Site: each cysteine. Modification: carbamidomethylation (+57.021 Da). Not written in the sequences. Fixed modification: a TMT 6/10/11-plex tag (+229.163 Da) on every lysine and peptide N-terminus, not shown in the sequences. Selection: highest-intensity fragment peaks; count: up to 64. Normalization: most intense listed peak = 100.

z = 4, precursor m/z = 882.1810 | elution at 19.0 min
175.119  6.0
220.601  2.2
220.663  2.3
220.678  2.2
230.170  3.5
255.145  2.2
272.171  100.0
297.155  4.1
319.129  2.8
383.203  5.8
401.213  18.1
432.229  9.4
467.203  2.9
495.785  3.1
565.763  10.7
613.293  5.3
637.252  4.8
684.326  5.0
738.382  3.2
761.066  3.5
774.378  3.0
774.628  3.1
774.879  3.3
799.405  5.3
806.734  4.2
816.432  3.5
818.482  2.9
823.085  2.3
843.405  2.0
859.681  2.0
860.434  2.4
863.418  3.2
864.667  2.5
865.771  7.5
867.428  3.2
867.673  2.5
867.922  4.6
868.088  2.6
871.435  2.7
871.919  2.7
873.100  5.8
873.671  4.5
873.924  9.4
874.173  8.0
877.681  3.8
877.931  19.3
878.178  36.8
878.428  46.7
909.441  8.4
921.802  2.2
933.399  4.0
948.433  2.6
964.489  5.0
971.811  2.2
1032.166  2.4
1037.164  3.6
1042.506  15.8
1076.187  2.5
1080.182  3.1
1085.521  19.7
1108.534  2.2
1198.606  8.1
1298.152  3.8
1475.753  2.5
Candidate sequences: not identified
Precursor neutral mass: 3524.695 Da

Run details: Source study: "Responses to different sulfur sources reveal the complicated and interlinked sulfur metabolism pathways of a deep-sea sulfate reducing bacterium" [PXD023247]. organism=Oceanidesulfovibrio marinus. Conditions of this sample: run type: fraction series; strain: CS1; material: cells. The digesting enzyme was trypsin. Mass spectrometer Q Exactive Plus, fragmentation HCD.